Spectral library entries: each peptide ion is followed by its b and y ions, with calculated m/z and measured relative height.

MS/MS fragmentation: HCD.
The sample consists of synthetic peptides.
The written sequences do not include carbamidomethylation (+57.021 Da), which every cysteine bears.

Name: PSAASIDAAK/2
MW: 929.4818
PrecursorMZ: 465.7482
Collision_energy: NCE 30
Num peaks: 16
147.113 18 y1
185.092 31 b2
218.150 7 y2
256.129 13 b3
289.187 17 y3
327.166 10 b4
373.706 1 y8^2
404.214 11 y4
414.198 3 b5
517.298 5 y5
604.330 24 y6
642.309 8 b7
675.367 28 y7
713.346 2 b8
746.404 59 y8
833.436 100 y9

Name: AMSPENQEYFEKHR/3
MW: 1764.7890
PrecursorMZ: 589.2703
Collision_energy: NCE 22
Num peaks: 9
175.119 1 y1
203.085 14 b2
290.117 8 b3
312.178 1 y2
625.799 4 y9^2
690.321 6 y10^2
738.847 55 y11^2
782.363 100 y12^2
847.883 3 y13^2

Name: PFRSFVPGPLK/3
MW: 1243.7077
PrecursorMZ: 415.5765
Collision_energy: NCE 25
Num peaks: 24
147.113 9 y1
179.128 1 y3^2
201.118 1 b3^2
244.634 1 b4^2
245.128 1 b2
256.166 51 y5^2
260.197 1 y2
305.700 1 y6^2
318.169 32 b5^2
357.250 11 y3
367.703 22 b6^2
401.230 2 b3
414.271 17 y4
444.740 9 b8^2
488.262 2 b4
500.801 3 y9^2
511.324 100 y5
549.808 1 b10^2
574.335 23 y10^2
610.392 2 y6
635.330 53 b5
734.398 27 b6
844.493 1 y8
888.473 7 b8